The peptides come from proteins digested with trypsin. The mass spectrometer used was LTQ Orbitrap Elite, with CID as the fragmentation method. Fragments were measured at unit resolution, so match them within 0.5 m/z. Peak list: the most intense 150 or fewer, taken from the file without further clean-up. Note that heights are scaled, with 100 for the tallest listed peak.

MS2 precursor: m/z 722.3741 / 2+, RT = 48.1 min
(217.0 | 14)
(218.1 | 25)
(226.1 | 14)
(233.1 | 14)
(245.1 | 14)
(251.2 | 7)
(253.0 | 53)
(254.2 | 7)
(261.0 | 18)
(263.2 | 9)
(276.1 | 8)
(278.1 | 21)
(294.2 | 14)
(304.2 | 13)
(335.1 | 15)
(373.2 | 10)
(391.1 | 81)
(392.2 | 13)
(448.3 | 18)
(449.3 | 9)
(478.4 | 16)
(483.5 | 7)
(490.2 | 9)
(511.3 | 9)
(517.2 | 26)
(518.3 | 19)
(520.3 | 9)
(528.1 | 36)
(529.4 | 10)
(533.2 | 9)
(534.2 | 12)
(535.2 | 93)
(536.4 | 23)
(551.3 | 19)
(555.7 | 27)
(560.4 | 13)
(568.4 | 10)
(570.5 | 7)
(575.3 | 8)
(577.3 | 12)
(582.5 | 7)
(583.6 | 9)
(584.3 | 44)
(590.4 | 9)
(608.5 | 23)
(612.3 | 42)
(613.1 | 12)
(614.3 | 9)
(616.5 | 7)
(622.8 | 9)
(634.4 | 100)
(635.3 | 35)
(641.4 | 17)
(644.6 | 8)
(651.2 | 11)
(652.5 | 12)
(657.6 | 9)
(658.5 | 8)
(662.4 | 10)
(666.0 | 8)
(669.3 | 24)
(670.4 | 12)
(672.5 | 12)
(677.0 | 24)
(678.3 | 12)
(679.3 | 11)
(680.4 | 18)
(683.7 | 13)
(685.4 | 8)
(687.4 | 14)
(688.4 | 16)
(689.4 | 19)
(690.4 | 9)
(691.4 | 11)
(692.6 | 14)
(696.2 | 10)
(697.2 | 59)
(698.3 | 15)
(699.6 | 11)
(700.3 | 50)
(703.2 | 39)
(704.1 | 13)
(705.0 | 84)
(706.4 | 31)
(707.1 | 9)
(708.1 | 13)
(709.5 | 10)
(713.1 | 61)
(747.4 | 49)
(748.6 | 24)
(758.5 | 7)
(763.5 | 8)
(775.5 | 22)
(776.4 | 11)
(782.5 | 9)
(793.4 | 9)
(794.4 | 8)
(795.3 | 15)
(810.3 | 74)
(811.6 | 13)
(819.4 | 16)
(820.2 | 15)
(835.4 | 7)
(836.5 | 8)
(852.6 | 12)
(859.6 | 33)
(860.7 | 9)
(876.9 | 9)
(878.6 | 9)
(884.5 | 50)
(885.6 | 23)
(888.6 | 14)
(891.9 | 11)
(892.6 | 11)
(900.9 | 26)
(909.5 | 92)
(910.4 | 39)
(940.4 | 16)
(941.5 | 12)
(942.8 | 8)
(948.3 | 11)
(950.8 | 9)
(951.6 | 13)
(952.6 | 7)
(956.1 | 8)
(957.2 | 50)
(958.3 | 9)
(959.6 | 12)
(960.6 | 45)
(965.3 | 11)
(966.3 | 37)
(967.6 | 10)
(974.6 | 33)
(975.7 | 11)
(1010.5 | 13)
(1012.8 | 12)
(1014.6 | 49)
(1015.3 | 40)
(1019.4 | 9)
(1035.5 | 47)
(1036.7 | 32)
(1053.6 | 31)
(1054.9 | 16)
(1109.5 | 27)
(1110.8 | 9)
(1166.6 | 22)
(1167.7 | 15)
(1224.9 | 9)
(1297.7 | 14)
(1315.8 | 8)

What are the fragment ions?
* 294.2 = y_2
* 391.1 = y_3
* 535.2 = y_5
* 634.4 = y_6
* 747.4 = y_7
* 884.5 = y_8
* 1109.5 = y_10
* 1166.6 = y_11
* 612.3 = y_12++
* 278.1 = b_2
* 335.1 = b_3
* 697.2 = b_6
* 810.3 = b_7
* 909.5 = b_8
* 1053.6 = b_10
* 276.1 = y_2-H2O
* 713.1 = parent-H2O++
* 392.2 = y_3 13C
* 536.4 = y_5 13C
* 635.3 = y_6 13C
* 698.3 = b_6 13C
* 885.6 = y_8 13C
* 910.4 = b_8 13C
* 1167.7 = y_11 13C

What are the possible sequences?
[Carbamidomethyl]-YGGPQHIVGSPFK
How sure: fairly high

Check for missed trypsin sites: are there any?
None.

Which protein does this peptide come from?
Filamin-C (Flnc, Q8VHX6), residues 2578 to 2590.

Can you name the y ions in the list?
y2, y3, y5, y6, y7, y8, y10, y11 and y12.